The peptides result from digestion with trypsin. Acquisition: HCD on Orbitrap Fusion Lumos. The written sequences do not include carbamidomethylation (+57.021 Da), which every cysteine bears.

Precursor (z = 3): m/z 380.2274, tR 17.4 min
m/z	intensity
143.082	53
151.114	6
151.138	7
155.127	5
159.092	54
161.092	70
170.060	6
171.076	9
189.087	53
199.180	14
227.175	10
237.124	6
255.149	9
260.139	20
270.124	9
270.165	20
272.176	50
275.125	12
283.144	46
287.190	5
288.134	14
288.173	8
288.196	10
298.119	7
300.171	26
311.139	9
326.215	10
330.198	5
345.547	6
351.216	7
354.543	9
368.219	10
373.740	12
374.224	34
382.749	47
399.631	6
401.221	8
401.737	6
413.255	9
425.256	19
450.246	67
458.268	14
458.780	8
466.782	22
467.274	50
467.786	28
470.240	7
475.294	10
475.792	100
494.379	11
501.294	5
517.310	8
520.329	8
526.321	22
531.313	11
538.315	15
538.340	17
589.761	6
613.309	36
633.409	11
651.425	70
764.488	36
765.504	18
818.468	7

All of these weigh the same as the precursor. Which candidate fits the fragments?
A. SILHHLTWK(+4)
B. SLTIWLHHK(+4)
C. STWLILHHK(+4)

Answer: C

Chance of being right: 0.99
Explained peaks:
y1	151.14
imm W	159.09
a2	161.09
b2-H2O	171.08
b2	189.09
y2	288.20
y5²⁺	326.22
y8³⁺	351.22
precursor-H2O³⁺	374.22
internal TWL	401.22
internal WLI	413.26
y3	425.26
b4-H2O	470.24
internal ILHH	501.29
y4-H2O	520.33
y8²⁺	526.32
y4	538.34
y5	651.43